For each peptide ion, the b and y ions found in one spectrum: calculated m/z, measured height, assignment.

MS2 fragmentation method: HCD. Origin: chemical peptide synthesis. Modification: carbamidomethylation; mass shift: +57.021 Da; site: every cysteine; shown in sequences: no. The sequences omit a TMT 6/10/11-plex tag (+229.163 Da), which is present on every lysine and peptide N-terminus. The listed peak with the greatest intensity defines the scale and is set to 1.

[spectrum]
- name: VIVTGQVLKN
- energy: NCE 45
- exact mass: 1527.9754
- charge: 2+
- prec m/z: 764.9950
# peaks
329.239[1.00] [b1]
442.323[0.73] [b2]
541.391[0.40] [b3]
827.519[0.36] [b6]
490.319[0.25] [y2]
926.587[0.24] [b7]
603.403[0.23] [y3]
642.439[0.20] [b4]
988.599[0.20] [y7]
699.460[0.19] [b5]
887.551[0.14] [y6]
1087.667[0.14] [y8]
1039.671[0.12] [b8]
1200.751[0.11] [y9]
698.968[0.09] [b9^2+]
702.471[0.08] [y4]
830.530[0.04] [y5]

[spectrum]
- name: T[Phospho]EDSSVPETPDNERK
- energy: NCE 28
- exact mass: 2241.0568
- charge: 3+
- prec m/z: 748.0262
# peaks
657.846[1.00] [y9^2+]
544.799[0.94] [y7^2+]
794.412[0.85] [y12^2+]
388.235[0.69] [y4^2+]
655.254[0.38] [b3]
916.447[0.31] [y14^2+]
411.184[0.27] [b1]
494.275[0.19] [y6^2+]
266.692[0.16] [y2^2+]
707.380[0.16] [y10^2+]
750.896[0.16] [y11^2+]
928.386[0.16] [b6]
1154.482[0.13] [b8]
851.926[0.12] [y13^2+]
1314.685[0.10] [y9]
540.227[0.09] [b2]
331.213[0.07] [y3^2+]
376.276[0.05] [y1]

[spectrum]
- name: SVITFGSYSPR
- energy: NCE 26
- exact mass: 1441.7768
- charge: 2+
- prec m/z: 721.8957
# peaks
914.437[1.00] [y8]
416.271[0.99] [b2]
1027.521[0.96] [y9]
529.355[0.84] [b3]
1171.620[0.82] [b9]
317.202[0.75] [b1]
1126.589[0.62] [y10]
630.402[0.52] [b4]
813.389[0.48] [y7]
921.524[0.42] [b7]
666.321[0.37] [y6]
1084.588[0.36] [b8]
175.119[0.33] [y1]
272.172[0.33] [y2]
777.471[0.33] [b5]
834.492[0.28] [b6]
1268.672[0.16] [b10]
522.267[0.11] [y4]
359.204[0.09] [y3]
609.299[0.07] [y5]

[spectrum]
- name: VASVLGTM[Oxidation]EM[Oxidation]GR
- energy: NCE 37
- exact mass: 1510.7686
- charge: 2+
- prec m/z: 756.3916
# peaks
329.239[1.00] [b1]
586.376[0.85] [b4]
487.308[0.68] [b3]
699.460[0.66] [b5]
400.276[0.56] [b2]
857.529[0.35] [b7]
175.119[0.32] [y1]
232.140[0.23] [y2]
756.482[0.13] [b6]
379.176[0.11] [y3]
1004.565[0.06] [b8]
1133.607[0.05] [b9]
508.218[0.03] [y4]
813.323[0.03] [y7]

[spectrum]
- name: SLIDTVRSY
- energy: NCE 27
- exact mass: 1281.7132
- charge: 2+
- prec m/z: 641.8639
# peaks
658.397[1.00] [b4]
625.330[0.97] [y5]
507.811[0.42] [b7^2+]
551.327[0.15] [b8^2+]
759.445[0.15] [b5]
858.513[0.14] [b6]
966.525[0.13] [y8]
740.357[0.11] [y6]
430.286[0.10] [b2]
543.370[0.10] [b3]
853.441[0.10] [y7]
317.202[0.09] [b1]
269.113[0.07] [y2]
524.283[0.04] [y4]
182.081[0.03] [y1]
425.214[0.02] [y3]

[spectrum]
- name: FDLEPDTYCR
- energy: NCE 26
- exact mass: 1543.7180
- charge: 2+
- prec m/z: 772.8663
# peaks
599.261[1.00] [y4]
734.392[0.76] [b4]
946.472[0.72] [b6]
492.266[0.60] [b2]
811.340[0.55] [y6]
1053.467[0.48] [y8]
1168.494[0.19] [y9]
175.119[0.18] [y1]
605.350[0.16] [b3]
377.239[0.14] [b1]
1210.583[0.10] [b8]
940.383[0.09] [y7]
1047.520[0.09] [b7]
1370.614[0.08] [b9]
335.150[0.03] [y2]
498.213[0.03] [y3]

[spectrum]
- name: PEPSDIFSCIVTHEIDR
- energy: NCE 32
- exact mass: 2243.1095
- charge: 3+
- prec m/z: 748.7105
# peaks
755.377[1.00] [b5]
869.448[0.91] [y7]
868.461[0.77] [b6]
770.379[0.73] [y6]
669.331[0.39] [y5]
175.119[0.37] [y1]
456.266[0.24] [b2]
435.227[0.23] [y7^2+]
532.273[0.23] [y4]
335.169[0.21] [y5^2+]
615.301[0.18] [y10^2+]
1015.530[0.18] [b7]
385.693[0.17] [y6^2+]
982.532[0.17] [y8]
1229.594[0.17] [y10]
688.835[0.13] [y11^2+]
403.230[0.12] [y3]
1102.562[0.11] [b8]
1142.562[0.11] [y9]
1262.592[0.11] [b9]
571.785[0.09] [y9^2+]
1035.506[0.08] [b16^2+]
290.146[0.06] [y2]
745.377[0.06] [y12^2+]
491.769[0.05] [y8^2+]
640.350[0.05] [b4]
1376.663[0.04] [y11]
921.451[0.03] [b14^2+]
1375.677[0.03] [b10]

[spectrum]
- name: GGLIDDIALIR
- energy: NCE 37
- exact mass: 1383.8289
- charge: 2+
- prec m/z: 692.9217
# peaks
800.435[1.00] [b6]
585.408[0.78] [y5]
175.119[0.46] [y1]
984.556[0.46] [b8]
700.435[0.41] [y6]
685.408[0.33] [b5]
1097.640[0.22] [b9]
913.519[0.19] [b7]
457.297[0.16] [b3]
1098.652[0.14] [y10]
570.381[0.13] [b4]
344.213[0.09] [b2]
815.462[0.09] [y7]
1210.724[0.09] [b10]
928.546[0.08] [y8]
287.192[0.07] [b1]
472.324[0.06] [y4]
288.203[0.05] [y2]
401.287[0.04] [y3]
1041.630[0.03] [y9]

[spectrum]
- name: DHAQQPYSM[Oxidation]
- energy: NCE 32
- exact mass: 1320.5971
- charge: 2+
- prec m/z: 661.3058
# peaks
809.410[1.00] [b5]
405.209[0.60] [b5^2+]
513.201[0.47] [y4]
681.352[0.42] [b4]
253.085[0.31] [y2]
553.293[0.17] [b3]
1069.526[0.14] [b7]
166.053[0.11] [y1]
341.180[0.11] [b4^2+]
482.256[0.11] [b2]
453.735[0.10] [b6^2+]
535.267[0.09] [b7^2+]
416.149[0.05] [y3]
345.197[0.04] [b1]
578.783[0.04] [b8^2+]
1156.558[0.04] [b8]
641.260[0.02] [y5]
906.463[0.01] [b6]

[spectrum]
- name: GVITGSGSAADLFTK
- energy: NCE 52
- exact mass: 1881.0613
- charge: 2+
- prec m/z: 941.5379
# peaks
287.192[1.00] [b1]
386.260[0.62] [b2]
499.344[0.18] [b3]
376.276[0.10] [y1]
600.392[0.07] [b4]
477.323[0.06] [y2]
657.413[0.04] [b5]
744.445[0.03] [b6]
624.392[0.02] [y3]
801.467[0.02] [b7]
888.499[0.02] [b8]

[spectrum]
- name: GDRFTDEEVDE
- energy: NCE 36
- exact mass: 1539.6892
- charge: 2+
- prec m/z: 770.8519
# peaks
461.235[1.00] [b6^2+]
590.278[0.95] [b8^2+]
697.325[0.93] [b10^2+]
525.756[0.29] [b7^2+]
639.812[0.25] [b9^2+]
263.087[0.23] [y2]
402.219[0.17] [b2]
148.060[0.09] [y1]
1179.548[0.08] [b8]
921.463[0.07] [b6]
403.722[0.04] [b5^2+]
558.320[0.03] [b3]
1050.505[0.03] [b7]
1139.485[0.03] [y9]
287.192[0.02] [b1]
362.156[0.02] [y3]